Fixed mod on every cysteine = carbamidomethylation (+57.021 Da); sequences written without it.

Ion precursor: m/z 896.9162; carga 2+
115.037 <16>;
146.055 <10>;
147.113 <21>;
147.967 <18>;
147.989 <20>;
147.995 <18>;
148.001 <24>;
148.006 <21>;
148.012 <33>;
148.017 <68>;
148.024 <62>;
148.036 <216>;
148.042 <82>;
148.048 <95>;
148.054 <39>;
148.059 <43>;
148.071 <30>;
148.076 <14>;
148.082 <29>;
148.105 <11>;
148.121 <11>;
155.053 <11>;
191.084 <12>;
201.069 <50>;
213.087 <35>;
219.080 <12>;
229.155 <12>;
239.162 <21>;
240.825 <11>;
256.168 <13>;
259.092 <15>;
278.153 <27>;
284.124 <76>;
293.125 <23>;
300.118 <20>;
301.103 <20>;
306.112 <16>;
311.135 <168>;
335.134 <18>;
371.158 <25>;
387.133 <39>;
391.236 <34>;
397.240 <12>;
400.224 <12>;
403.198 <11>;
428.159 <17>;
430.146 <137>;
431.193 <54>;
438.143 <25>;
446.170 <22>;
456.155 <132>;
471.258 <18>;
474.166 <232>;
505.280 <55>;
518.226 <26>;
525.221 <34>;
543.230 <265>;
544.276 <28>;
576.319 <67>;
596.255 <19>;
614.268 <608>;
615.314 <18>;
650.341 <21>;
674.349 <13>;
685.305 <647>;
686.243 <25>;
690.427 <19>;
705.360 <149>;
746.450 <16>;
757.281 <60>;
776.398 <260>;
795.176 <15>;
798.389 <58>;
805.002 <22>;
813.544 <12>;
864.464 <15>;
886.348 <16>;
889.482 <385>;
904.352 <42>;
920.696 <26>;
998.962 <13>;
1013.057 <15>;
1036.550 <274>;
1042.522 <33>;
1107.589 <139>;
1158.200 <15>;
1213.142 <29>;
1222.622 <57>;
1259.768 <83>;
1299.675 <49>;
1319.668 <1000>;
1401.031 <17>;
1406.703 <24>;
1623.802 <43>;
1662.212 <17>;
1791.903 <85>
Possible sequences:
1. [Gln->pyro-Glu]-QGSMSPDAFLAEANLMK	near certain, 99%
Formula: C77H121N19O26S2 | Calculated mass: 1791.8172 Da | Precursor error: +0.4 ppm | Share of listed intensity explained: 48% | Bond coverage: 13 of 16 | Protein match: Tyrosine-protein kinase Lck (LCK, P06239) | Location: 277-293 | Precursor neutral mass: 1791.818 Da | Residues the ladder does not order: Q1-M4
Matched peaks: y1 = 147.11; int SM-CO = 191.08; int SM-H2O = 201.07; int PD = 213.09; int SM = 219.08; y2 = 278.15; int PDA = 284.12; int SPD = 300.12; int SMS = 306.11; int SPDA = 371.16; b4 = 387.13; y3 = 391.24; int PDAF = 431.19; a5 = 446.17; b5-H2O = 456.16; b5 = 474.17; y4 = 505.28; int PDAFL = 544.28; y5 = 576.32; int PDAFLA = 615.31; b7 = 686.24; y6 = 705.36; b8 = 757.28; y7 = 776.40; b9-H2O = 886.35; y8 = 889.48; b9 = 904.35; y9 = 1036.55; y10 = 1107.59; y11 = 1222.62; y12 = 1319.67; y13 = 1406.70

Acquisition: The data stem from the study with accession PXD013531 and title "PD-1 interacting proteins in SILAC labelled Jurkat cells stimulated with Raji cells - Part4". Derived from Homo sapiens. Recorded for this sample: strain: Jurkat T cells with heavy-labelled Raji B cells; material: PD-1-OST affinity-purified complexes from cell lysate; extract: Strep-Tactin affinity purification. The peptides result from digestion with trypsin. Instrument | Orbitrap Fusion Lumos. These are deconvoluted peaks, so an ion of higher charge, the precursor included, can appear at its 1+ m/z.